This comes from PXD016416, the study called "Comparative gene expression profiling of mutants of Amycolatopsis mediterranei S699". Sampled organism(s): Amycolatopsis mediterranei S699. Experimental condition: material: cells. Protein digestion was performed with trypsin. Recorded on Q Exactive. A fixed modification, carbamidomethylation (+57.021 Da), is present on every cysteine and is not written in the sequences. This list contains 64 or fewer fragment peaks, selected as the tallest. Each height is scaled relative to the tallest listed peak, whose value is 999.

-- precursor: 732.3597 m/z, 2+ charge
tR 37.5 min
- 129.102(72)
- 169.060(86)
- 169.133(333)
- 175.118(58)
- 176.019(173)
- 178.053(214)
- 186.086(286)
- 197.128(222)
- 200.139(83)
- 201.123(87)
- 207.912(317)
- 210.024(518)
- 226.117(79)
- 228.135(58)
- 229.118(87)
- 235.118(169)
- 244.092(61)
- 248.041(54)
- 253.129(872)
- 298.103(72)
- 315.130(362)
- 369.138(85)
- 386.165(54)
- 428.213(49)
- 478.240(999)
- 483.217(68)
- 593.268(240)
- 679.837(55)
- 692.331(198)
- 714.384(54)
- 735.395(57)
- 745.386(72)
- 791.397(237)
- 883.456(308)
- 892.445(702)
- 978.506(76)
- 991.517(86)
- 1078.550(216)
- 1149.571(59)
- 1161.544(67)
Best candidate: ANEASVTVVDPQPH, 99%
Modifications: none; Molecular formula: C62H98N18O23; Precursor error: -0.3 ppm; Backbone bonds with an ion: 10 of 13; Source protein: NADH dehydrogenase (RAM_42040, A0A9R0UDH5); Observed mass: 1462.705 Da; Order not shown by the fragments: A1-N2, P11-Q12, P13-H14
Interpreted peaks: y2 (253.129) | y4 (478.240) | y5 (593.268) | y6 (692.331) | y7 (791.397) | y8 (892.445) | y9 (991.517) | y10 (1078.550) | y11 (1149.571) | b2 (186.086) | b3 (315.130) | b4 (386.165) | y2-H2O (235.118) | b2-NH3 (169.060) | b3-NH3 (298.103) | b4-NH3 (369.138) | internal VT (201.123) | internal PQ (226.117) | internal NE (244.092)